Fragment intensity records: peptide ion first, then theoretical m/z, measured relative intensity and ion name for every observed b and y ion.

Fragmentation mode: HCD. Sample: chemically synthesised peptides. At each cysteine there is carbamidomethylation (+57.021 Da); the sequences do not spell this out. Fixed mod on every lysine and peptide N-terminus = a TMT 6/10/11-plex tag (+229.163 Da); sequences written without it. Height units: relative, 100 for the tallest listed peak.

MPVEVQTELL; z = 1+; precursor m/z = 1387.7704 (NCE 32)
Masse 245.186 Int. 2 (y2)
Masse 361.211 Int. 83 (b1)
Masse 458.263 Int. 9 (b2)
Masse 557.332 Int. 31 (b3)
Masse 603.335 Int. 2 (y5)
Masse 686.374 Int. 100 (b4)
Masse 702.403 Int. 4 (y6)
Masse 785.443 Int. 60 (b5)
Masse 913.501 Int. 46 (b6)
Masse 1014.549 Int. 20 (b7)
Masse 1027.567 Int. 7 (y9)
Masse 1143.592 Int. 50 (b8)
Masse 1256.676 Int. 24 (b9)

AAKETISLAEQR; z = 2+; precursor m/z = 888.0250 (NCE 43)
Masse 175.119 Int. 74 (y1)
Masse 301.207 Int. 53 (b1)
Masse 303.178 Int. 100 (y2)
Masse 372.244 Int. 31 (b2)
Masse 432.220 Int. 5 (y3)
Masse 503.257 Int. 10 (y4)
Masse 536.842 Int. 18 (b6++)
Masse 580.358 Int. 47 (b7++)
Masse 616.341 Int. 10 (y5)
Masse 636.900 Int. 12 (b8++)
Masse 672.419 Int. 13 (b9++)
Masse 729.502 Int. 12 (b3)
Masse 816.457 Int. 8 (y7)
Masse 858.545 Int. 19 (b4)
Masse 917.505 Int. 18 (y8)
Masse 959.593 Int. 15 (b5)
Masse 1046.548 Int. 5 (y9)
Masse 1072.677 Int. 7 (b6)
Masse 1159.709 Int. 10 (b7)

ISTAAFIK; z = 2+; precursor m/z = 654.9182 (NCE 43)
Masse 343.254 Int. 69 (b1)
Masse 376.276 Int. 100 (y1)
Masse 430.286 Int. 41 (b2)
Masse 489.360 Int. 45 (y2)
Masse 531.334 Int. 37 (b3)
Masse 602.371 Int. 59 (b4)
Masse 636.428 Int. 36 (y3)
Masse 673.408 Int. 73 (b5)
Masse 707.465 Int. 25 (y4)
Masse 778.502 Int. 17 (y5)
Masse 820.477 Int. 42 (b6)
Masse 879.550 Int. 10 (y6)
Masse 933.561 Int. 13 (b7)
Masse 966.582 Int. 24 (y7)

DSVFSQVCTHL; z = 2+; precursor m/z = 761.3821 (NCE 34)
Masse 269.161 Int. 100 (y2)
Masse 345.197 Int. 40 (b1)
Masse 370.208 Int. 24 (y3)
Masse 432.229 Int. 17 (b2)
Masse 530.239 Int. 22 (y4)
Masse 531.298 Int. 53 (b3)
Masse 629.308 Int. 8 (y5)
Masse 678.366 Int. 53 (b4)
Masse 695.835 Int. 7 (b10++)
Masse 765.398 Int. 32 (b5)
Masse 844.398 Int. 3 (y7)
Masse 893.457 Int. 73 (b6)
Masse 992.525 Int. 44 (b7)
Masse 1152.556 Int. 24 (b8)
Masse 1253.603 Int. 19 (b9)

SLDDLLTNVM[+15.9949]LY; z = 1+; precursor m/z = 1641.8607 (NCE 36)
Masse 317.202 Int. 10 (b1)
Masse 430.286 Int. 6 (b2)
Masse 545.313 Int. 22 (b3)
Masse 660.340 Int. 100 (b4)
Masse 773.424 Int. 42 (b5)
Masse 886.508 Int. 29 (b6)
Masse 987.556 Int. 11 (b7)
Masse 1101.599 Int. 20 (b8)
Masse 1200.667 Int. 5 (b9)

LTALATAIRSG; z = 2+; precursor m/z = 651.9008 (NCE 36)
Masse 319.172 Int. 15 (y3)
Masse 343.254 Int. 100 (b1)
Masse 432.257 Int. 8 (y4)
Masse 444.302 Int. 38 (b2)
Masse 503.294 Int. 9 (y5)
Masse 515.339 Int. 44 (b3)
Masse 570.869 Int. 67 (b9++)
Masse 604.341 Int. 16 (y6)
Masse 614.385 Int. 12 (b10++)
Masse 628.423 Int. 47 (b4)
Masse 675.378 Int. 28 (y7)
Masse 699.460 Int. 41 (b5)
Masse 788.462 Int. 19 (y8)
Masse 800.508 Int. 24 (b6)
Masse 859.500 Int. 27 (y9)
Masse 871.545 Int. 31 (b7)
Masse 960.547 Int. 67 (y10)
Masse 984.629 Int. 9 (b8)

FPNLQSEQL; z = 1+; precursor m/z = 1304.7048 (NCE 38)
Masse 260.160 Int. 3 (y2)
Masse 377.239 Int. 100 (b1)
Masse 474.291 Int. 7 (b2)
Masse 588.334 Int. 44 (b3)
Masse 701.418 Int. 22 (b4)
Masse 829.477 Int. 17 (b5)
Masse 916.509 Int. 6 (b6)
Masse 928.473 Int. 2 (y8)
Masse 1045.552 Int. 5 (b7)
Masse 1173.610 Int. 1 (b8)

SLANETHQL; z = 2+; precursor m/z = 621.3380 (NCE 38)
Masse 132.102 Int. 6 (y1)
Masse 260.160 Int. 11 (y2)
Masse 317.202 Int. 22 (b1)
Masse 397.219 Int. 21 (y3)
Masse 430.286 Int. 32 (b2)
Masse 491.761 Int. 29 (b7++)
Masse 498.267 Int. 4 (y4)
Masse 501.323 Int. 42 (b3)
Masse 555.791 Int. 22 (b8++)
Masse 615.366 Int. 55 (b4)
Masse 744.409 Int. 94 (b5)
Masse 845.457 Int. 100 (b6)
Masse 982.516 Int. 7 (b7)

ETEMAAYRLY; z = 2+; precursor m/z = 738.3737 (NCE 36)
Masse 182.081 Int. 6 (y1)
Masse 295.165 Int. 5 (y2)
Masse 359.213 Int. 30 (b1)
Masse 451.266 Int. 6 (y3)
Masse 460.260 Int. 12 (b2)
Masse 589.303 Int. 50 (b3)
Masse 591.295 Int. 54 (b8++)
Masse 614.330 Int. 5 (y4)
Masse 647.837 Int. 7 (b9++)
Masse 685.367 Int. 9 (y5)
Masse 720.344 Int. 58 (b4)
Masse 756.404 Int. 13 (y6)
Masse 791.381 Int. 85 (b5)
Masse 862.418 Int. 100 (b6)
Masse 887.444 Int. 41 (y7)
Masse 1016.487 Int. 21 (y8)
Masse 1025.481 Int. 25 (b7)
Masse 1117.535 Int. 53 (y9)

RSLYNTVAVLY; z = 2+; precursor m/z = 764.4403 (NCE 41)
Masse 182.081 Int. 13 (y1)
Masse 295.165 Int. 16 (y2)
Masse 386.271 Int. 6 (b1)
Masse 432.250 Int. 35 (b5++)
Masse 482.774 Int. 100 (b6++)
Masse 532.309 Int. 68 (b7++)
Masse 567.827 Int. 51 (b8++)
Masse 586.387 Int. 5 (b3)
Masse 617.361 Int. 2 (b9++)
Masse 749.451 Int. 8 (b4)
Masse 863.494 Int. 18 (b5)
Masse 964.541 Int. 38 (b6)
Masse 1063.610 Int. 21 (b7)
Masse 1134.647 Int. 35 (b8)
Masse 1233.715 Int. 6 (b9)

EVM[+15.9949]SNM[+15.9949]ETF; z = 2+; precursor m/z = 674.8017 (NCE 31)
Masse 166.086 Int. 36 (y1)
Masse 267.134 Int. 43 (y2)
Masse 359.213 Int. 15 (b1)
Masse 458.281 Int. 42 (b2)
Masse 605.317 Int. 74 (b3)
Masse 692.349 Int. 34 (b4)
Masse 806.392 Int. 100 (b5)
Masse 953.427 Int. 32 (b6)
Masse 1082.470 Int. 32 (b7)

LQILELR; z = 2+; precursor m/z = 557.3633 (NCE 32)
Masse 175.119 Int. 30 (y1)
Masse 288.203 Int. 100 (y2)
Masse 343.254 Int. 14 (b1)
Masse 417.246 Int. 2 (y3)
Masse 471.313 Int. 16 (b2)
Masse 530.330 Int. 3 (y4)
Masse 584.397 Int. 23 (b3)
Masse 643.414 Int. 5 (y5)
Masse 697.481 Int. 23 (b4)
Masse 771.472 Int. 14 (y6)
Masse 826.524 Int. 90 (b5)
Masse 939.608 Int. 13 (b6)